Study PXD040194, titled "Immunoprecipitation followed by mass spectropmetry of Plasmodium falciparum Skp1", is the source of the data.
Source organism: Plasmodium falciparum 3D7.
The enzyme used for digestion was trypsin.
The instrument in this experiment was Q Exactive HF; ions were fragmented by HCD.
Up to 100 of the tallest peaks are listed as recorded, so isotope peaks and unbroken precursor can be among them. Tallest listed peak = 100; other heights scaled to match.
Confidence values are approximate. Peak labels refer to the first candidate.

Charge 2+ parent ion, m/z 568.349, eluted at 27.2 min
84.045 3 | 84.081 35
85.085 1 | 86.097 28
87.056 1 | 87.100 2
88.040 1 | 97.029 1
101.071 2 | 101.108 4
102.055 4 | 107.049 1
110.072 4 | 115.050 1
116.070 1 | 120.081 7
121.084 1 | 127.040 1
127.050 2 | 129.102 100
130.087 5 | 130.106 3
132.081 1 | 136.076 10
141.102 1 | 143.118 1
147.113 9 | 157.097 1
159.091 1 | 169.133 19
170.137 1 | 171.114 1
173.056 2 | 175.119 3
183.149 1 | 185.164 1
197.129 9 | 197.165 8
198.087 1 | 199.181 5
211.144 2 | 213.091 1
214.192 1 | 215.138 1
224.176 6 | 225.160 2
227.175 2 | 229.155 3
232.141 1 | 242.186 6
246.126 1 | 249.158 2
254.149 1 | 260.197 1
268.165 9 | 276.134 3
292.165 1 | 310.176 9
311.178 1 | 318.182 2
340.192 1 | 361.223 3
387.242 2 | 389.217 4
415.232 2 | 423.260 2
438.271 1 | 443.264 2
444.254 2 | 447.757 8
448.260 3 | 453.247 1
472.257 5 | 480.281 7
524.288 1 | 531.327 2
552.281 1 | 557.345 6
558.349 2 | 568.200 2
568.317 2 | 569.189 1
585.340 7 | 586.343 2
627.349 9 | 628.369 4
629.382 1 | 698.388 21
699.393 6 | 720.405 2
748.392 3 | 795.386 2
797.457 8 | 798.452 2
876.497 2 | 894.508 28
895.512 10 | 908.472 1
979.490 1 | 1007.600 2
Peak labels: y1 +K = 147.113; y2 +Y = 310.176; y3 +L = 423.260; y4 +G = 480.281; y5 +F = 627.349; y6 +A = 698.388; y7 +V = 797.457; y8 +P = 894.508; y8++ = 447.757; y9 +L = 1007.600; b2 +KL = 242.186; y1-H2O = 129.102; y1-NH3 = 130.087; y2-H2O = 292.165; b2-H2O = 224.176; b2-NH3 = 225.160; a1 = 101.108; a2 = 214.192; PVA internal = 268.165; AFG internal = 276.134; VAF internal = 318.182; AFGL internal = 389.217; PVAF internal = 415.232; PVAFG internal = 472.257; PVAFGL internal = 585.340; imm. K-NH3 = 84.081; imm. L/I = 86.097; imm. F = 120.081; imm. Y = 136.076; imm. K-NH3 isotope = 85.085; imm. L/I isotope = 87.100; imm. F isotope = 121.084; y1-H2O isotope = 130.106; y2 isotope = 311.178; y8++ isotope = 448.260; PVAFGL internal isotope = 586.343; y6 isotope = 699.393; y8 isotope = 895.512
Possible sequences:
- KLPVAFGLYK (99%)
Mods: none
Theoretical neutral mass: 1134.6801 Da
Matched intensity: 72%
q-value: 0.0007
Residues the ladder does not order: none